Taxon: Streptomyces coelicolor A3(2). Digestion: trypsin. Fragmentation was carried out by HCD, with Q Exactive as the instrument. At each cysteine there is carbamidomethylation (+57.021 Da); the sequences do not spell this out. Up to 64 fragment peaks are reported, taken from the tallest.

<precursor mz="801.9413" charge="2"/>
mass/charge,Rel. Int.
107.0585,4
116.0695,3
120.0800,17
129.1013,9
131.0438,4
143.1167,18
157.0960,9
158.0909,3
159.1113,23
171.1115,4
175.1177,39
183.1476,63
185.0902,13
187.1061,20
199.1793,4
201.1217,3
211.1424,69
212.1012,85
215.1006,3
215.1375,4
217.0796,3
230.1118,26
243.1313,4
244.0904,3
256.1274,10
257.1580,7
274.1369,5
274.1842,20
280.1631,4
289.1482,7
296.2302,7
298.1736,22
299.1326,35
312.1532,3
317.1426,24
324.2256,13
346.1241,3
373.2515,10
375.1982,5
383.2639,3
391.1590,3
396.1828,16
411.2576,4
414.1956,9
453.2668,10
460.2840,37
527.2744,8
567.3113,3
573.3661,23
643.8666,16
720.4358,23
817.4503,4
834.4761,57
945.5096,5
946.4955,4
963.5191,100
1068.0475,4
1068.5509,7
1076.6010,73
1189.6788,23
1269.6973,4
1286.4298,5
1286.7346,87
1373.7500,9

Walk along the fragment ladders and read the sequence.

Converting the precursor at m/z 801.9413 (2+) to neutral mass gives 1601.868 Da.

From a start of water plus a proton (19.018), the y ions read from the C-terminal end:
y1 175.1177: +156.0999 = R
y2 274.1842: +99.0665 = V
y3 373.2515: +99.0673 = V
y4 460.2840: +87.0325 = S
y5 573.3661: +113.0821 = L/I
y6 720.4358: +147.0697 = F
y7 834.4761: +114.0403 = N
y8 963.5191: +129.0430 = E
y9 1076.6010: +113.0819 = L/I
y10 1189.6788: +113.0778 = L/I
y11 1286.7346: +97.0558 = P
y12 1373.7500: +87.0154 = S
Subtracting the last y ion from MH+: 229.13 = a mass that would fit K + T, or Q + T

b-ion ladder, read starting at the N-terminus, from a single proton (1.007):
b1 131.0438: +130.0365 = S with the terminal +43.01
b2 230.1118: +99.0680 = V
b3 317.1426: +87.0308 = S
b4 414.1956: +97.0530 = P
b5 527.2744: +113.0788 = L/I

Matched peptide: (carb)-SVSPLIENFLSVVR. Calculated mass: 1601.878 Da. The masses do not tell L from I, so that choice is not read from the ladders.

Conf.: fairly confident
Fragment annotation: 175.1177 -> y1; 274.1842 -> y2; 373.2515 -> y3; 460.2840 -> y4; 573.3661 -> y5; 720.4358 -> y6; 834.4761 -> y7; 963.5191 -> y8; 1076.6010 -> y9; 1189.6788 -> y10; 1286.7346 -> y11; 643.8666 -> y11^2; 1373.7500 -> y12; 131.0438 -> b1; 230.1118 -> b2; 317.1426 -> b3; 414.1956 -> b4; 527.2744 -> b5; 158.0909 -> y1-NH3; 257.1580 -> y2-NH3; 817.4503 -> y7-NH3; 945.5096 -> y8-H2O; 946.4955 -> y8-NH3; 1269.6973 -> y11-NH3; 212.1012 -> b2-H2O; 299.1326 -> b3-H2O; 396.1828 -> b4-H2O; 289.1482 -> a3; 157.0960 -> internal SP-CO; 159.1113 -> internal VS-CO; 183.1476 -> internal PL-CO; 185.0902 -> internal SP; 187.1061 -> internal VS; 201.1217 -> internal LS; 211.1424 -> internal PL; 215.1375 -> internal IE-CO; 243.1313 -> internal IE; 244.0904 -> internal EN; 280.1631 -> internal SPL-H2O; 298.1736 -> internal SPL; 324.2256 -> internal PLI; 375.1982 -> internal NFL; 391.1590 -> internal ENF; 411.2576 -> internal SPLI; 453.2668 -> internal PLIE; 567.3113 -> internal PLIEN; 120.0800 -> imm(F)